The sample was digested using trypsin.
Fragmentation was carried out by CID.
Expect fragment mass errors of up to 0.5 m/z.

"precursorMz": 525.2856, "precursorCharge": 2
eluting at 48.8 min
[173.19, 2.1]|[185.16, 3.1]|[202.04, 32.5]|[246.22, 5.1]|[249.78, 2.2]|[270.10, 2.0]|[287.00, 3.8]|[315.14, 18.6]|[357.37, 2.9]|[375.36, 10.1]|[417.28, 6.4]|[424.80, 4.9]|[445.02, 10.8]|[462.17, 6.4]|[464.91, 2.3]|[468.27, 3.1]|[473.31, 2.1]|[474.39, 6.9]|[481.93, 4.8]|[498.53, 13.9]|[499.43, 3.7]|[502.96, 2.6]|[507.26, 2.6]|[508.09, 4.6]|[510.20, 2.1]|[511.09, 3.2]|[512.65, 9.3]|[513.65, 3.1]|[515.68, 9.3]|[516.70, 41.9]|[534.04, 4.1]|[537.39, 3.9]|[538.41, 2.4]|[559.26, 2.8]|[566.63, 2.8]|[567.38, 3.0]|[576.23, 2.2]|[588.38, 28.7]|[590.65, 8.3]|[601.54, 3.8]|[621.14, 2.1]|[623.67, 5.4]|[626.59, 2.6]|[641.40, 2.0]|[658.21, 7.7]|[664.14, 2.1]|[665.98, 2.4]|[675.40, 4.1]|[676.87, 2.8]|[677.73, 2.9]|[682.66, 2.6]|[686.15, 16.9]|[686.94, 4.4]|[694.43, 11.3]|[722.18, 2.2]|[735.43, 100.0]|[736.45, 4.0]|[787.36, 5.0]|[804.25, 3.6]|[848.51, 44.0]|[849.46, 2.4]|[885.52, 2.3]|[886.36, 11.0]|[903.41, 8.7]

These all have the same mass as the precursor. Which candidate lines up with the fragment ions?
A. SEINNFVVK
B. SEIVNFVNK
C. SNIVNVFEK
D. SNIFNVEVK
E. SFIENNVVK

D, sequence SNIFNVEVK. Matched b and y ions per candidate: 5 for A, 5 for B, 7 for C, 15 for D and 5 for E.

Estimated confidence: very strong, 99%
Assigned peaks:
m/z 185.16: b2-NH3
m/z 202.04: b2
m/z 246.22: y2
m/z 315.14: b3
m/z 375.36: y3
m/z 462.17: b4
m/z 474.39: y4
m/z 516.70: p-H2O++
m/z 559.26: b5-NH3
m/z 576.23: b5
m/z 588.38: y5
m/z 675.40: b6
m/z 735.43: y6
m/z 736.45: y6 isotope
m/z 787.36: b7-NH3
m/z 848.51: y7
m/z 849.46: y7 isotope
m/z 885.52: b8-H2O
m/z 886.36: b8-NH3
m/z 903.41: b8